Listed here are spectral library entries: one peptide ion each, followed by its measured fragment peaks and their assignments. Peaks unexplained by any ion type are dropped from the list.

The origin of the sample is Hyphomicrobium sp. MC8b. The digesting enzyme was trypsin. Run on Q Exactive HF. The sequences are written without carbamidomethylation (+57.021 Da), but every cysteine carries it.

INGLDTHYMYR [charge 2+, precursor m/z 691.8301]
    110.071=45 imm. H
    136.075=7 imm. Y
    158.092=8 y1-NH3
    172.071=34 internal NG
    175.119=49 y1
    200.140=7 a2
    211.107=10 b2-NH3
    228.134=49 b2
    239.113=10 internal TH
    267.146=6 b3-H2O
    268.128=12 b3-NH3
    285.155=66 b3
    301.128=10 internal HY
    321.155=11 y2-NH3
    338.180=12 y2
    354.141=8 internal DTH
    385.176=37 y5++
    469.222=35 y3
    517.205=8 internal DTHY
    549.751=7 y8++
    632.283=100 y4
    635.290=9 y10++
    769.346=66 y5
    870.393=91 y6
    967.409=9 y7-H2O
    985.419=91 y7
    1155.516=51 y9
    1269.556=27 y10
P(correct): 99%

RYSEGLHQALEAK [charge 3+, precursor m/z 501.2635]
    110.071=100 imm. H
    112.087=8 imm. R-NH3
    129.102=63 y1-H2O
    130.086=38 y1-NH3
    136.076=10 imm. Y
    147.113=33 y1
    157.133=7 internal AL-CO
    185.128=7 internal AL
    200.103=4 internal QA
    200.140=7 y2-H2O
    201.124=3 y2-NH3
    218.150=36 y2
    243.134=3 internal LE
    266.124=11 internal HQ
    329.182=9 y3-H2O
    347.191=8 y3
    422.209=31 b7++
    486.237=49 b8++
    508.252=3 a4
    512.749=3 b9-H2O++
    513.248=9 b9-NH3++
    521.756=39 b9++
    531.314=11 y5
    536.243=8 b4
    578.303=3 b10++
    593.266=26 b5
    642.349=8 y6-NH3
    678.357=53 a6
    706.352=67 b6
    815.415=8 a7
    843.408=27 b7
P(correct): 99%